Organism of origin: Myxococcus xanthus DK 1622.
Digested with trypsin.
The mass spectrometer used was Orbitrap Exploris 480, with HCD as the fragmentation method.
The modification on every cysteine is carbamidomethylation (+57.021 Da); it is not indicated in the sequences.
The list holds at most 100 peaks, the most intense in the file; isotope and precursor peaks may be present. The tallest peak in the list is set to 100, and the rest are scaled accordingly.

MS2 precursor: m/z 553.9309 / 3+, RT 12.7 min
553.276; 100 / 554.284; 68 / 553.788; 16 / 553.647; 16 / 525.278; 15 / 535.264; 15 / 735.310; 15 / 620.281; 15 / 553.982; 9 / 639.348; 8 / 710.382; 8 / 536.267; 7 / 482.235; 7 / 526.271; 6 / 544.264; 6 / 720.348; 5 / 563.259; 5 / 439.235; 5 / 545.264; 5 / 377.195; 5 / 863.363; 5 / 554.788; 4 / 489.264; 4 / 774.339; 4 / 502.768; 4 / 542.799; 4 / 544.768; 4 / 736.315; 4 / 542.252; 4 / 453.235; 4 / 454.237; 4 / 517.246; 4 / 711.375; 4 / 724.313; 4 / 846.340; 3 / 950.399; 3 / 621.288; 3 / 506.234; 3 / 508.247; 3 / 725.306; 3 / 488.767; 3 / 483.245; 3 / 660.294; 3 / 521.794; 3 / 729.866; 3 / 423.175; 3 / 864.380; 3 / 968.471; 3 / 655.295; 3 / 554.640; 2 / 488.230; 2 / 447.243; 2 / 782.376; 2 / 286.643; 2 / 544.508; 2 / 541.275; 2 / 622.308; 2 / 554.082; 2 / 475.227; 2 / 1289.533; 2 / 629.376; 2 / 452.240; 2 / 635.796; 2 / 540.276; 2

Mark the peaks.
| m/z | ion |
|---|---|
| 377.195 | y3 |
| 423.175 | y8-H2O++ |
| 488.230 | y4-H2O |
| 506.234 | y4 |
| 508.247 | b5-H2O |
| 563.259 | y5 |
| 620.281 | y6 |
| 621.288 | y6 13C |
| 622.308 | b6-NH3 |
| 639.348 | b6 |
| 710.382 | b7 |
| 735.310 | y7 |
| 736.315 | y7 13C |
| 846.340 | y8-NH3 |
| 863.363 | y8 |
| 950.399 | y9 |

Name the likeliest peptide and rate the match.
KNPEGLASQDGGEAMR, 99%

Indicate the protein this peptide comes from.
Non-ribosomal peptide synthase/polyketide synthase Ta1 (MXAN_3935, Q1D5F8), residues 4929 to 4944.

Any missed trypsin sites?
Uncut after K1; total 1.